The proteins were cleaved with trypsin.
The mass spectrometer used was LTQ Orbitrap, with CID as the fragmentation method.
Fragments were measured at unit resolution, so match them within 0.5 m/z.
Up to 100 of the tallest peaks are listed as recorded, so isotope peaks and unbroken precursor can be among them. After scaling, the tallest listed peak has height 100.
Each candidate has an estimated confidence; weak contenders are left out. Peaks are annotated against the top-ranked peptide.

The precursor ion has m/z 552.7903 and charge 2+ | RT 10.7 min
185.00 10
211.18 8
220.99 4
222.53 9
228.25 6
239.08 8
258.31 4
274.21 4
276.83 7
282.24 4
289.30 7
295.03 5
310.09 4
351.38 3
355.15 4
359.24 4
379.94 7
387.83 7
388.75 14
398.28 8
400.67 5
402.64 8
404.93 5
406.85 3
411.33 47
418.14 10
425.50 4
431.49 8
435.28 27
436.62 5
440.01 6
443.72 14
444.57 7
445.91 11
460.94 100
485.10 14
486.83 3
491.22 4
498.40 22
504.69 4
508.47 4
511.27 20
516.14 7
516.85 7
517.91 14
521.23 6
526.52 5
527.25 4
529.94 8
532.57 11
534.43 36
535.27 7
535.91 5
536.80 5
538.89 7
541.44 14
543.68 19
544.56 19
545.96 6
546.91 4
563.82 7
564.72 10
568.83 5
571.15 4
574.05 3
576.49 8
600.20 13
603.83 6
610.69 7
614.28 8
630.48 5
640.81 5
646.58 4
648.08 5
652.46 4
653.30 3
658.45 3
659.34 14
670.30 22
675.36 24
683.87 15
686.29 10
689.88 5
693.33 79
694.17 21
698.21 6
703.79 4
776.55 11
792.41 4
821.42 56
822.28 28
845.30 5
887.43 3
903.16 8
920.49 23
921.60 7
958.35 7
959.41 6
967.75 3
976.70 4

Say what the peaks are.
435.28: y3 +C[+57.0215]QK, 693.33: y5 +EE, 821.42: y6 +K, 411.33: y6++, 920.49: y7 +V, 460.94: y7++, 541.44: b5, 670.30: b6 +E, 418.14: y3-NH3, 675.36: y5-H2O, 652.46: b6-H2O, 543.68: p-H2O++, 694.17: y5 isotope, 822.28: y6 isotope, 921.60: y7 isotope

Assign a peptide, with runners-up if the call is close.
- ALVKEEC[+57.0215]QK (almost certain)

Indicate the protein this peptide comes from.
Formate--tetrahydrofolate ligase (fhs, A0ABY6HCB1, Acetobacterium wieringae), residues 392 to 400 (other genes whose proteins hold it: 2).